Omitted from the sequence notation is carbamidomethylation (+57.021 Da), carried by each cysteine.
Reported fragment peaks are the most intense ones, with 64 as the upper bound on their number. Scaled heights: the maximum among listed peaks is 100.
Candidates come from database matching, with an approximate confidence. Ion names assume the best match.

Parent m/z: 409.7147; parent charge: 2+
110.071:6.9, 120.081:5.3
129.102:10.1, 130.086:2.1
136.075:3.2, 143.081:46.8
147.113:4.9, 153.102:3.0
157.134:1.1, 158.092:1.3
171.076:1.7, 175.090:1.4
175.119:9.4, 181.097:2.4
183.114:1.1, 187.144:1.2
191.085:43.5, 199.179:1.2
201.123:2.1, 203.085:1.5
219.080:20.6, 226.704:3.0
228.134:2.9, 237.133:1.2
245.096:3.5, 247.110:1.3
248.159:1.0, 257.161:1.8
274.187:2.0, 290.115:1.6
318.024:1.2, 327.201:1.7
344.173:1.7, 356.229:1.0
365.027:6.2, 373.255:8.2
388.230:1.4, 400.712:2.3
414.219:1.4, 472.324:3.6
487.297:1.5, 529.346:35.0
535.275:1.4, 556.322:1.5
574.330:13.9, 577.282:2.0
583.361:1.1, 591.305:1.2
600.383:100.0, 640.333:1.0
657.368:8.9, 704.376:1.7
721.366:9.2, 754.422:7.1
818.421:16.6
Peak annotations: 175.12 -> y1 +R; 388.23 -> y3 +VN; 487.30 -> y4 +V; 574.33 -> y5 +S; 721.37 -> y6 +M[Oxidation]; 245.10 -> b2 +PM[Oxidation]; 158.09 -> y1-NH3; 556.32 -> y5-H2O; 657.37 -> y6-CH4SO; 181.10 -> b2-CH4SO; 400.71 -> prec-H2O^2+; 818.42 -> prec
Top hit: PM[Oxidation]SVVNR
Reliability: moderate
Precursor neutral mass: 817.415 Da

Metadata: The specimen is from Homo sapiens. Experimental condition: material: cell lysate immunoprecipitate; genotype: USP20-Flag overexpression; treatment: anti-Flag (USP20-Flag) pull-down. Digest: trypsin. The instrument used was Orbitrap Exploris 480. Multiply charged fragments may be listed at their singly charged m/z, since the data were charge-deconvoluted.